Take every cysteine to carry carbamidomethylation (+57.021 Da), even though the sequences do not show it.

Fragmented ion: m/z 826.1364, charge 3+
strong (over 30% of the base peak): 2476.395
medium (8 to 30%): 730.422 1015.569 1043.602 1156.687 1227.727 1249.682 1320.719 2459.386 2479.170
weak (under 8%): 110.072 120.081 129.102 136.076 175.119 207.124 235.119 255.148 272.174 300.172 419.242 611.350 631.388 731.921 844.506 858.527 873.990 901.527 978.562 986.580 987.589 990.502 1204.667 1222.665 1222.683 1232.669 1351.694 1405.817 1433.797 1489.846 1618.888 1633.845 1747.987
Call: RIIFTNVGNPHALGQKPLTFPR
Chance of being right: 99%
Mods: none
Formula: C114H182N34O28
Calculated mass: 2475.3863 Da
Precursor error: +0.4 ppm
Share of listed intensity explained: 81%
Bond coverage: 13 of 21
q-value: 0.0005
Observed mass: 2475.387 Da
Matched peaks:
| m/z | ion |
|---|---|
| 175.119 | y1 +R |
| 272.174 | y2 +P |
| 419.242 | y3 +F |
| 730.422 | y6 +PLT |
| 858.527 | y7 +K |
| 986.580 | y8 +Q |
| 1043.602 | y9 +G |
| 1156.687 | y10 +L |
| 1227.727 | y11 +A |
| 631.388 | b5 |
| 844.506 | b7 +NV |
| 901.527 | b8 +G |
| 1015.569 | b9 +N |
| 1249.682 | b11 +PH |
| 1320.719 | b12 +A |
| 1433.797 | b13 +L |
| 1618.888 | b15 +GQ |
| 873.990 | b16 2+ +K |
| 255.148 | y2-NH3 |
| 1232.669 | b11-NH3 |
| 1405.817 | a13 |
| 2476.395 | precursor |
| 207.124 | int PH-CO |
| 235.119 | int PH |
| 110.072 | immonium H |
| 120.081 | immonium F |
| 987.589 | y8 M+1 |

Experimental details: The sample was prepared from Brachypodium distachyon. Sample conditions: material: leaf; health: healthy; extract: co-immunoprecipitation eluate, in-gel trypsin digest. Proteolysis: trypsin. Data were collected on Q Exactive HF. Peaks come from MaxQuant's processed lists, in which most multiply charged fragments are given as 1+.